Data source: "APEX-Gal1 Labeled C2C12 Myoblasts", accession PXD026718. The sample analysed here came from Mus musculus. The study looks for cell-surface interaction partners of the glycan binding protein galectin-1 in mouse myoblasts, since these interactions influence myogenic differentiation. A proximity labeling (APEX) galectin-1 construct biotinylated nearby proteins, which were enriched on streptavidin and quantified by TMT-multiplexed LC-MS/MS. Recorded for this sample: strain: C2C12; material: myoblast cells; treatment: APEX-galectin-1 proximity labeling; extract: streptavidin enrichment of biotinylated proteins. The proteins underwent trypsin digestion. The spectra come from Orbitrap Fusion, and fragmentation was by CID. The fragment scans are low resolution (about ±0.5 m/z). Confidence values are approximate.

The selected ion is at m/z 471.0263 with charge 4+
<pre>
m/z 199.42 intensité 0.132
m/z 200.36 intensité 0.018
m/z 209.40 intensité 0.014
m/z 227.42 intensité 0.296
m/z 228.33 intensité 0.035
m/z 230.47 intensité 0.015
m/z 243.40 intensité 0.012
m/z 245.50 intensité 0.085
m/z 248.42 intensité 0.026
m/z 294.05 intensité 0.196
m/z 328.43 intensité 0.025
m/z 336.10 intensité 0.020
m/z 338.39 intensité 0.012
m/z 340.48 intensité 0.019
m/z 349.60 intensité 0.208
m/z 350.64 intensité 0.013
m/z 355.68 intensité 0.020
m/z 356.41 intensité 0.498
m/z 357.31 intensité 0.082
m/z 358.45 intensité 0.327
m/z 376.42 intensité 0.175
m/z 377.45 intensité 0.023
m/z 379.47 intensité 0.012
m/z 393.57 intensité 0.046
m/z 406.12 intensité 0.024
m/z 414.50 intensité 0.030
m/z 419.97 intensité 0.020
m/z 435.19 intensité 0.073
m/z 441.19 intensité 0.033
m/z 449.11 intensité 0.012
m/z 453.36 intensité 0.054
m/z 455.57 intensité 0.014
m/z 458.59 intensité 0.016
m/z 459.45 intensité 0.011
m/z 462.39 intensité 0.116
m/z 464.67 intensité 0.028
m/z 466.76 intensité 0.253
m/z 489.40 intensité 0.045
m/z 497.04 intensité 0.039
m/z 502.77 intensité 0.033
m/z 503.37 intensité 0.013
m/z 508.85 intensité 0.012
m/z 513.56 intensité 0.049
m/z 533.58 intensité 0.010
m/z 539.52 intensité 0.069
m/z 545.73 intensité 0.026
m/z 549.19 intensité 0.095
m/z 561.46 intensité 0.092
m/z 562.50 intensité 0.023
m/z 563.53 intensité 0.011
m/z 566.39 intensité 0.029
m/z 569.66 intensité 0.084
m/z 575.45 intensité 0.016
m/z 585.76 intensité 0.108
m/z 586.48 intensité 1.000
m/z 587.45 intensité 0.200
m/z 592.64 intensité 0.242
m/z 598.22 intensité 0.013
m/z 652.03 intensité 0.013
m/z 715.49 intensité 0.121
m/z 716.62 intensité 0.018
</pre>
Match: NIK[TMT6plex]ILEDEPHSK[TMT6plex]
Confidence: about even
Alternatives: none found
Neutral mass: 1880.076 Da
What each peak is:
y1	376.42
y1-H2O	358.45
b4(2+) or y4(2+)	349.60
y8(2+) or b8(2+)	592.64
p-H2O(4+)	466.76
y1 iso1	377.45